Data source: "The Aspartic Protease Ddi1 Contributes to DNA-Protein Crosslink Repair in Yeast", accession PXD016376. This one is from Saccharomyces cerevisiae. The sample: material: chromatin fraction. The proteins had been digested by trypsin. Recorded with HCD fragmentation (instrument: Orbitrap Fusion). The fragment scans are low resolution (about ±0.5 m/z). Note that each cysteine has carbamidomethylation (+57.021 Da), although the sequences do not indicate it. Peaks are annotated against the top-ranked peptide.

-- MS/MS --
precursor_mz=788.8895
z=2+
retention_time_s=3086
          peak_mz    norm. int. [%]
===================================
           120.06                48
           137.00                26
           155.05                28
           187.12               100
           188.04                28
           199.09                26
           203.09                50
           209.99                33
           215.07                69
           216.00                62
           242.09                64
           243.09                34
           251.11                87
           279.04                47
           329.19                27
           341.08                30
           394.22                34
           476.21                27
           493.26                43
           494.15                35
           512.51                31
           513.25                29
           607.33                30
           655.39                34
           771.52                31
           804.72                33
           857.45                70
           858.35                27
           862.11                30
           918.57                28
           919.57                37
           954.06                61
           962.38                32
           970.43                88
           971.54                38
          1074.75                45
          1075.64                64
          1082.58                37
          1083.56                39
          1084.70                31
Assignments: 155.05 y1+, 655.39 y6+, 857.45 y8+, 970.43 y9+, 1083.56 y10+, 279.04 b2+, 607.33 b5+, 137.00 y1-H2O+, 476.21 b4-H2O+, 251.11 a2+, 858.35 y8+ iso1, 971.54 y9+ iso1, 1084.70 y10+ iso1
Proposed peptides:
1. FMSQILSDGTLNDK(+8)	85%
2. something else	15%
Modified residues: a heavy SILAC label on K14; Chemical formula: C61[13C]6H109N15[15N]2O24S; Calculated monoisotopic mass: 1575.7694 Da; Share of listed intensity explained: 33%; Bonds covered: 6 of 13; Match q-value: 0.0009; Source protein: Ribosome biogenesis protein MAK21 (MAK21, Q12176); Position in protein: 273-286; Protein's organism: Saccharomyces cerevisiae; Precursor neutral mass: 1575.764 Da; Residues the ladder does not order: F1-M2, S3-Q4, S7-D8, G9-D13